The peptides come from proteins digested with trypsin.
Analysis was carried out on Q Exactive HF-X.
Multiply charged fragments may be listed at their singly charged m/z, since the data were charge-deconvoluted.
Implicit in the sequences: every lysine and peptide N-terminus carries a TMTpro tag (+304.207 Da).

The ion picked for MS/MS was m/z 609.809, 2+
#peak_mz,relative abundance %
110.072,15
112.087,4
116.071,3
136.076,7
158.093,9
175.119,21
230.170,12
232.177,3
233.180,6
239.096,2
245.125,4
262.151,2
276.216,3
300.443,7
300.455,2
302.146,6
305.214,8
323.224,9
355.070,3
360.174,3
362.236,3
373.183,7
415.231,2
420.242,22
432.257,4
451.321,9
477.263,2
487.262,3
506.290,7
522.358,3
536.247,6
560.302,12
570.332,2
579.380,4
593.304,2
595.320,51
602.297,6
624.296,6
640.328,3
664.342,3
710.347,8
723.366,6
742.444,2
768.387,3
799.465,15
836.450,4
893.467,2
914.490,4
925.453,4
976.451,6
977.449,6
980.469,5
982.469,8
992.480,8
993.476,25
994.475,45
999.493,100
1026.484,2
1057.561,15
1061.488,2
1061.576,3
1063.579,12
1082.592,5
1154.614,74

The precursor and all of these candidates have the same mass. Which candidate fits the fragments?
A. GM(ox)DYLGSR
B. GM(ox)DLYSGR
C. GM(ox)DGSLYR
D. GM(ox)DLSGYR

Candidate A: GM(ox)DYLGSR.

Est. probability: 0.99
What each peak is:
- 175.119: y1
- 262.151: y2
- 432.257: y4
- 595.320: y5
- 710.347: y6
- 362.236: b1
- 624.296: b3
- 158.093: y1-NH3
- 245.125: y2-NH3
- 302.146: y3-NH3
- 415.231: y4-NH3
- 560.302: b3-CH4SO
- 723.366: b4-CH4SO
- 836.450: b5-CH4SO
- 893.467: b6-CH4SO
- 1026.484: b7-H2O
- 112.087: immonium R-NH3
- 136.076: immonium Y
- 305.214: intact tag